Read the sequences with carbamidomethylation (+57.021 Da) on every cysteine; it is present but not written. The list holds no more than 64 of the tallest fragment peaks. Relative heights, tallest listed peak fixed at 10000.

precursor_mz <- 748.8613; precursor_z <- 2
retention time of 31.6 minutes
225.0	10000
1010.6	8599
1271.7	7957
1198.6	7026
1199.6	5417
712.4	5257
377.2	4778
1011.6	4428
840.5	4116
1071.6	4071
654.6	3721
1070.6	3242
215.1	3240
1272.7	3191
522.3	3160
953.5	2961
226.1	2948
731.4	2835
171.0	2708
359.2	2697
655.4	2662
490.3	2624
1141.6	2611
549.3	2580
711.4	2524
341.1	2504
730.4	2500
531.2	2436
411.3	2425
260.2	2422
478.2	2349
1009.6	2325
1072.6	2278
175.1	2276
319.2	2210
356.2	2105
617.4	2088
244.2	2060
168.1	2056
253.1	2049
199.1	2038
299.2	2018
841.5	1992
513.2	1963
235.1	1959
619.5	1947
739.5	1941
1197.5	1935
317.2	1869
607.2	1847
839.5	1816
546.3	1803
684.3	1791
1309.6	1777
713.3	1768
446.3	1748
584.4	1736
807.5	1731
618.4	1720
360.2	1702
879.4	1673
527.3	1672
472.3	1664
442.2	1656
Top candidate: GIQGMGLQYATSN[Deamidated]R - 95%
Mods: deamidation on N13
Formula: C62H101N19O22S
Share of listed intensity explained: 38%
Cleavages seen: 11 of 13
Observed mass: 1495.708 Da
Order not fixed by the main ion series: G1-I2, S12-N13
Peak labels: 175.1 y1, 377.2 y3, 478.2 y4, 549.3 y5, 712.4 y6, 840.5 y7, 953.5 y8, 1010.6 y9, 1141.6 y10, 1198.6 y11, 171.0 b2, 299.2 b3, 356.2 b4, 359.2 y3-H2O, 1309.6 y12-NH3, 527.3 b6-NH3, 713.3 y6 isotope, 841.5 y7 isotope, 1011.6 y9 isotope, 1199.6 y11 isotope

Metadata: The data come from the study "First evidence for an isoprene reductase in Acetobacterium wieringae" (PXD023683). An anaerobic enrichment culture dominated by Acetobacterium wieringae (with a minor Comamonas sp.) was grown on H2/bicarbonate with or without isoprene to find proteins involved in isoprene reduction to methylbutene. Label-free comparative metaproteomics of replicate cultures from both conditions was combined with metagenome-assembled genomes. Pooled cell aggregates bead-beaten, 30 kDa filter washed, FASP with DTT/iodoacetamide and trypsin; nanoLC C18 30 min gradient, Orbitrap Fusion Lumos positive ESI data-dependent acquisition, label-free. Sample conditions: organism: enrichment culture (Acetobacterium wieringae and Comamonas sp.); material: cells; medium: H2/bicarbonate minimal medium; treatment: isoprene; time: 10 days. Digested with trypsin. The mass spectrometer used was Orbitrap Fusion Lumos, with HCD as the fragmentation method. Fragments were measured at unit resolution, so match them within 0.5 m/z.